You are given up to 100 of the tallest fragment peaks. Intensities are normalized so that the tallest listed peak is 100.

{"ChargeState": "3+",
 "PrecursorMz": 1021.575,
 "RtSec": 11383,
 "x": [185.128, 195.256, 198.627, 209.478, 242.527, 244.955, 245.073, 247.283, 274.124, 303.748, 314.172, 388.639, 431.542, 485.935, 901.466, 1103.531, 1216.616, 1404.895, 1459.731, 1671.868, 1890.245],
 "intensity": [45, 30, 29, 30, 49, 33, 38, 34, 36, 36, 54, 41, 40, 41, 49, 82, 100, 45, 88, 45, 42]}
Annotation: b2 at 185.128, b3 at 314.172, y8 at 901.466, y10 at 1103.531, y11 at 1216.616, y14 at 1459.731, y16 at 1671.868
Leading candidate: AIELLGPEIVDKLVIGSVLSDQEVEAAVR (prob. 90%)
Mods: none; Formula: C136H232N34O45; Explained intensity: 47%; Cleavages seen: 7 of 28; Protein: NAD(P)-binding domain-containing protein (CT1076, Q8KDH4); Position in protein: 43-71; Protein's organism: Chlorobaculum tepidum; Neutral mass: 3061.703 Da; Order not fixed by the main ion series: A1-I2, L4-L13, V14-I15, G16-V18, S20-D21, Q22-R29

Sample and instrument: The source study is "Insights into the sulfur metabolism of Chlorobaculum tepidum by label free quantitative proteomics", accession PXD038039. Organism(s): Chlorobaculum tepidum TLS. The sample: material: whole cell lysate; time: 40 hours post incubation. Enzymatic digestion was performed using trypsin. Fragmentation mode: HCD.